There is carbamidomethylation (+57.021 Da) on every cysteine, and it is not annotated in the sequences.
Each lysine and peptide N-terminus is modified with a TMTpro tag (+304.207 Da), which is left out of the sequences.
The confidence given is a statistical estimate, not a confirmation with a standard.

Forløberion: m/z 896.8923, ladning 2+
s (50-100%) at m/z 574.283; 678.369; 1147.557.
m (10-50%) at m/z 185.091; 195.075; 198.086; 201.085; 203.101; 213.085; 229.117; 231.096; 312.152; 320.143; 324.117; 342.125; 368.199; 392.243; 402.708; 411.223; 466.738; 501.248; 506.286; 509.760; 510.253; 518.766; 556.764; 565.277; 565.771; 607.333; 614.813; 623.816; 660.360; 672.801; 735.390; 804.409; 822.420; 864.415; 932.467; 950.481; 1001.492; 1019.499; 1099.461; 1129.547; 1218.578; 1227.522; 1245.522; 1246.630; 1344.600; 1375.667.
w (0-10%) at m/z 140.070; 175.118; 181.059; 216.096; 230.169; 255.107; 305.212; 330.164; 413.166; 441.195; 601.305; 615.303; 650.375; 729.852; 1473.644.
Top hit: SNTAGS(+79.97)QSQVETEA (prob. 50%); or SNTAGSQS(+79.97)QVETEA (prob. 50%)
The site of the modification is ambiguous.
Source protein: Peptidyl-prolyl cis-trans isomerase FKBP4 (FKBP4, Q02790); Taxon: Homo sapiens; Measured neutral mass: 1791.770 Da
Fragment annotation for the first candidate:
  198.086 internal NT-H2O
  201.085 y(2)-H2O
  203.101 internal ET-CO
  213.085 internal ET-H2O
  216.096 internal NT
  229.117 internal VE
  231.096 internal ET
  305.212 intact tag
  312.152 internal VET-H2O
  320.143 y(3)
  330.164 internal VET
  392.243 b(1)
  506.286 b(2)
  607.333 b(3)
  650.375 a(4)
  660.360 b(4)-H2O
  678.369 b(4)
  735.390 b(5)
  804.409 b(6)-H3PO4
  932.467 b(7)-H3PO4
  1019.499 b(8)-H3PO4
  1099.461 b(8)-H2O
  1147.557 b(9)-H3PO4
  1227.522 b(9)-H2O
  1246.630 b(10)-H3PO4
  1344.600 b(10)
  1375.667 b(11)-H3PO4
  1473.644 b(11)

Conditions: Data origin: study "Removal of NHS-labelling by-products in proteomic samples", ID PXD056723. Species in the dataset: Homo sapiens and Bos taurus. The protease used was trypsin. Instrument: Orbitrap Ascend; fragmentation: HCD.